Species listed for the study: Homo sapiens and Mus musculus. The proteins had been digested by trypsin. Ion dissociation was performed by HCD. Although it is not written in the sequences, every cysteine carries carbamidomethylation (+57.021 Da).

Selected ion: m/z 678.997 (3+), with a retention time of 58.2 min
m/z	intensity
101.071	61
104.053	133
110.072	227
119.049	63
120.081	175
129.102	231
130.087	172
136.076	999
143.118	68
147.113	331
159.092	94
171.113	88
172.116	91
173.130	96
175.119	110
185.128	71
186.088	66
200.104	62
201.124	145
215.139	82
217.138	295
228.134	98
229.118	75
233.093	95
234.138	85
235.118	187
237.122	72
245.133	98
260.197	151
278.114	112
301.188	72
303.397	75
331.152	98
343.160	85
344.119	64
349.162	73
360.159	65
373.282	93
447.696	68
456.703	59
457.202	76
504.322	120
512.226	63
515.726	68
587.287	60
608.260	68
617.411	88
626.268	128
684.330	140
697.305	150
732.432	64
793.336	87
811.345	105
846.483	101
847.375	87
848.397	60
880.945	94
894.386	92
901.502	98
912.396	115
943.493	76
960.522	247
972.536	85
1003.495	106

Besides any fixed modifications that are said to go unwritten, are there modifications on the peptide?
No modifications to list.

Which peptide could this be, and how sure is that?
HPNYNANTYNNDIMLIK
Estimated confidence: 99%
Next best: none found

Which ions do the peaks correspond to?
147.11 (y1), 260.20 (y2), 373.28 (y3), 504.32 (y4), 617.41 (y5), 732.43 (y6), 846.48 (y7), 960.52 (y8), 235.12 (b2), 349.16 (b3), 512.23 (b4), 626.27 (b5), 697.31 (b6), 811.35 (b7), 912.40 (b8), 456.70 (b8++), 129.10 (y1-H2O), 130.09 (y1-NH3), 943.49 (y8-NH3), 331.15 (b3-H2O), 608.26 (b5-H2O), 793.34 (b7-H2O), 894.39 (b8-H2O), 447.70 (b8-H2O++), 186.09 (int(NA)), 201.12 (int(DI-CO)), 217.14 (int(IM-CO)), 229.12 (int(DI)), 245.13 (int(IM)), 278.11 (int(NY)), 343.16 (int(NDI)), 344.12 (int(NND)), 360.16 (int(DIM)), 457.20 (int(NNDI)), 104.05 (imm(M)), 110.07 (imm(H)), 136.08 (imm(Y))